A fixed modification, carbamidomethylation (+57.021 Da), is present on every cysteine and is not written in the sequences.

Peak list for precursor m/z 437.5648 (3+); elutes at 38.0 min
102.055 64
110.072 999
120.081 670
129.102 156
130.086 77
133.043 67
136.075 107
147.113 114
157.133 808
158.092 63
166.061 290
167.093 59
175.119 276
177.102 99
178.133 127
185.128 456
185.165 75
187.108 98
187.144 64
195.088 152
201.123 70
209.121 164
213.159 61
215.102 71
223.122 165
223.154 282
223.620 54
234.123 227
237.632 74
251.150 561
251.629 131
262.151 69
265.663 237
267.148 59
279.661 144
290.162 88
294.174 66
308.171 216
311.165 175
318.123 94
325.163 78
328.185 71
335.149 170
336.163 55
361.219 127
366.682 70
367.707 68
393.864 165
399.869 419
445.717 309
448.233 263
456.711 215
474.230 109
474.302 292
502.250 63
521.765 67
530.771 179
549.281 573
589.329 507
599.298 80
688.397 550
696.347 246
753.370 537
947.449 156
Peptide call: LHLGHGFTLCR
Confidence: confident, 99%
Modified residues: only the fixed ones
Chemical formula: C58H91N19O14S
Calculated monoisotopic mass: 1309.6714 Da
Precursor error: +0.9 ppm
Share of listed intensity explained: 51%
Protein's organism: Toxoplasma gondii
Fragment ions:
175.119 → y1
335.149 → y2
448.233 → y3
549.281 → y4
696.347 → y5
753.370 → y6
445.717 → y7^2+
947.449 → y8
474.230 → y8^2+
530.771 → y9^2+
599.298 → y10^2+
399.869 → y10^3+
251.150 → b2
279.661 → b5^2+
308.171 → b6^2+
158.092 → y1-NH3
318.123 → y2-NH3
521.765 → y9-H2O^2+
223.154 → a2
167.093 → int(GH-CO)
195.088 → int(GH)
110.072 → Imm-H
120.081 → Imm-F
133.043 → Imm-C(cam)
Probably mixed in: ALVDLVSR, charge 2, m/z 436.76; its peaks: b2 185.128, y2 262.151, y3 361.219, y4 474.302, y5 589.329, y6 688.397

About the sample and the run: The origin of the sample is Toxoplasma gondii GT1. Toxoplasma gondii tachyzoites with the rhoptry kinase RON13 knocked down were compared with parental parasites. RON4 was immunoprecipitated and analysed by mass spectrometry to study the RON complex. The study aims to show how RON13 affects phosphorylation and invasion. Digestion of the proteins employed trypsin. MS/MS acquired on Q Exactive Plus.